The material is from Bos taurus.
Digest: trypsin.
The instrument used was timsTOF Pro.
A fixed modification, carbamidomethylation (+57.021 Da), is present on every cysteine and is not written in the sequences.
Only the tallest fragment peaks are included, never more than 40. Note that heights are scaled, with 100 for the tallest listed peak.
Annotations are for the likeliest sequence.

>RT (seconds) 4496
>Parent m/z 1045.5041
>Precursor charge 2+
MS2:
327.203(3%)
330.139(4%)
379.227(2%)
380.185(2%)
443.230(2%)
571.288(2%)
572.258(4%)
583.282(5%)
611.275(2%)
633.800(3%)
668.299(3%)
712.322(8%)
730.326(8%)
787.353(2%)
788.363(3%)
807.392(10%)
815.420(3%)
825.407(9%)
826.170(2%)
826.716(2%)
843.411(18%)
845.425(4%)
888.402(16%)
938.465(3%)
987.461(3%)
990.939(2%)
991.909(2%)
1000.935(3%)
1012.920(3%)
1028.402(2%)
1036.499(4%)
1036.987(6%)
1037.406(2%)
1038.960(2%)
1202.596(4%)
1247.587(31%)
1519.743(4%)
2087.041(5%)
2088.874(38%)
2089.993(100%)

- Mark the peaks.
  {"571.288": "y4", "787.353": "y6 +TD", "888.402": "y7 +T", "987.461": "y8 +V", "1247.587": "y10 +PY", "330.139": "b4", "443.230": "b5 +L", "572.258": "b6 +E", "730.326": "b8 +GT", "843.411": "b9 +I", "1202.596": "b12 +PYV", "1519.743": "b15 +TTD", "668.299": "y5-H2O", "611.275": "b7-H2O", "712.322": "b8-H2O", "825.407": "b9-H2O", "815.420": "a9", "1036.499": "p-H2O++", "1036.987": "p-NH3++", "2089.993": "p"}

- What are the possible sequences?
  {"SQGGLEGTIPYVTTDYNFK": "99%"}

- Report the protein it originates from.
  Polynucleotide 5'-hydroxyl-kinase NOL9 (NOL9, E1BPN0), residues 644 to 662.

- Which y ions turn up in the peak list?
  y4, y6, y7, y8 and y10.